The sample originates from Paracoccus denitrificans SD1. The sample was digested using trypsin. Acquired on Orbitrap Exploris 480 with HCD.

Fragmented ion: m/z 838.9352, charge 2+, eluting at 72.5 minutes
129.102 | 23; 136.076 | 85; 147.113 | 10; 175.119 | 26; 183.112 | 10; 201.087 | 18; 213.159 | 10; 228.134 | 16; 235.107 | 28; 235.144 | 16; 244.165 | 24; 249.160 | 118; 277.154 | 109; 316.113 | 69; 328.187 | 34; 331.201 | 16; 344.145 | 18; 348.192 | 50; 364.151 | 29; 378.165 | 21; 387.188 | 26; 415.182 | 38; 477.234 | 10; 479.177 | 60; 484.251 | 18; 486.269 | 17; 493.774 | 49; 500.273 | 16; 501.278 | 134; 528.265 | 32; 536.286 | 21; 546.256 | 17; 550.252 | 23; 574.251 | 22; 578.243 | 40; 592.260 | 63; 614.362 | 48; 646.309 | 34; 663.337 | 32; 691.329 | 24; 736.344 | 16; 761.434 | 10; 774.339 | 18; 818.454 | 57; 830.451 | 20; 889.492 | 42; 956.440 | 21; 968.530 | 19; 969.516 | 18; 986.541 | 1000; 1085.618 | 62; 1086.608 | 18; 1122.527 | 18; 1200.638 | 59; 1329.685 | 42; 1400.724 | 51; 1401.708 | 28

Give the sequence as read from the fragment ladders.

Precursor at m/z 838.9352 and 2+, hence neutral mass 1675.856 Da.

y series, C-terminal end first, starting from the mass of water plus a proton (19.018):
y1 175.119: +156.101 = R
y? 501.278: +326.159 = a stretch that the mass alone does not identify
y? 614.362: +113.084 = L/I
y? 761.434: +147.072 = F
y? 818.454: +57.020 = G
y? 889.492: +71.038 = A
y? 986.541: +97.049 = P
y? 1085.618: +99.077 = V
y? 1200.638: +115.020 = D
y? 1329.685: +129.047 = E
y? 1400.724: +71.039 = A
MH+ minus the last y ion: 276.14 = perhaps L/I + Y (order unknown)

b series | from N-terminus | start H+ (1.007):
b2 277.154: +276.147 = perhaps L/I + Y (order unknown)
b3 348.192: +71.038 = A
b4 477.234: +129.042 = E
b5 592.260: +115.026 = D
b6 691.329: +99.069 = V

Combined: <276.147>AEDVPAGFL<326.159>R. These steps give only the mass of each gap. L stands for leucine or isoleucine, which have the same mass.

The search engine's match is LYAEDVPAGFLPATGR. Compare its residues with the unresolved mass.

276.147 = LY (calculated 276.147)
326.159 = PATG (calculated 326.159)
Whole peptide: calculated 1675.857 Da, measured 1675.856.

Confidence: 99%
Peak labels: 175.119 = y1 +R, 501.278 = y5, 614.362 = y6 +L, 761.434 = y7 +F, 818.454 = y8 +G, 889.492 = y9 +A, 986.541 = y10 +P, 493.774 = y10++, 1085.618 = y11 +V, 1200.638 = y12 +D, 1329.685 = y13 +E, 1400.724 = y14 +A, 277.154 = b2 +LY, 348.192 = b3 +A, 477.234 = b4 +E, 592.260 = b5 +D, 691.329 = b6 +V, 484.251 = y5-NH3, 968.530 = y10-H2O, 969.516 = y10-NH3, 574.251 = b5-H2O, 249.160 = a2, 663.337 = a6, 201.087 = internal-AE, 235.107 = internal-YA, 316.113 = internal-AED, 344.145 = internal-EDV, 364.151 = internal-YAE, 415.182 = internal-AEDV, 479.177 = internal-YAED, 486.269 = internal-PAGFL, 136.076 = imm Y